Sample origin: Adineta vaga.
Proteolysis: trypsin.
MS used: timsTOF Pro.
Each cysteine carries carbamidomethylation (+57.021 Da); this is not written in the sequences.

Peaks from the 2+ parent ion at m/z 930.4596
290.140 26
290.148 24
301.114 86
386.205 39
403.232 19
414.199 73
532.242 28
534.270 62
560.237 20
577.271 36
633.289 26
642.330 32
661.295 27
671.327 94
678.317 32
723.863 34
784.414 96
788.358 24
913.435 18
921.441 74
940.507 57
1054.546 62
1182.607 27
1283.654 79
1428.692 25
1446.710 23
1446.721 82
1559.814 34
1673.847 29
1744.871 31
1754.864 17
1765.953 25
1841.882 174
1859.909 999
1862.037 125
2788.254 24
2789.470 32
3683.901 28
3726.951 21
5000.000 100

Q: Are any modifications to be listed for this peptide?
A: Modifications to report: none.

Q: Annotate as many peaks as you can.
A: 290.148 y2 +DR, 403.232 y3 +L, 534.270 y4 +M, 671.327 y5 +H, 784.414 y6 +L, 940.507 y8 +GV, 1054.546 y9 +N, 1182.607 y10 +Q, 1283.654 y11 +T, 642.330 y11^2, 1446.721 y12 +Y, 723.863 y12^2, 1559.814 y13 +L, 1673.847 y14 +N, 1744.871 y15 +A, 301.114 b3 +DAN, 414.199 b4 +L, 577.271 b5 +Y, 678.317 b6 +T, 386.205 y3-17, 1428.692 y12-18, 560.237 b5-17, 788.358 b7-18, 921.441 precursor-18^2, 1859.909 precursor

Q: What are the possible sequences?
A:
- DANLYTQNGVLHMLDR, 99%

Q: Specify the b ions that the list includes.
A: b3, b4, b5 and b6.